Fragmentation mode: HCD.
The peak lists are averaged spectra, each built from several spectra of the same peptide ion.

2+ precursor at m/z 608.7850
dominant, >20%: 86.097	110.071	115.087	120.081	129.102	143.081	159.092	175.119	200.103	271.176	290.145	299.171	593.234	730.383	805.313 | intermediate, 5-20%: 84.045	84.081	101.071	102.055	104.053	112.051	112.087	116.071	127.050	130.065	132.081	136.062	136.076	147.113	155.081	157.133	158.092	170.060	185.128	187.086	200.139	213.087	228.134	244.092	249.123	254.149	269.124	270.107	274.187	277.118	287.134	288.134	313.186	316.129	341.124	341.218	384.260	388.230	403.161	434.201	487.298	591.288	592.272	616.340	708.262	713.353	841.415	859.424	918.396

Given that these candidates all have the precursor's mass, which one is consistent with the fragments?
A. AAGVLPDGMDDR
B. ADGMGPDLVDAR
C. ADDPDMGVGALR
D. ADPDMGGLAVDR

Option A. b and y ions matched: 10 for A, 2 for B, 1 for C and 2 for D.

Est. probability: 0.99
What each peak is:
m/z 175.119: y_1
m/z 200.103: b_3
m/z 86.097: imm. L/I
m/z 805.313: y_7
m/z 271.176: a_4
m/z 290.145: y_2
m/z 593.234: y_5
m/z 143.081: b_2
m/z 299.171: b_4
m/z 115.087: a_2
m/z 158.092: y_1-NH3
m/z 918.396: y_8
m/z 228.134: int. AGV
m/z 403.161: y_7++
m/z 270.107: int. PDG
m/z 708.262: y_6
m/z 112.087: imm. R-NH3
m/z 104.053: imm. M
m/z 341.218: int. AGVL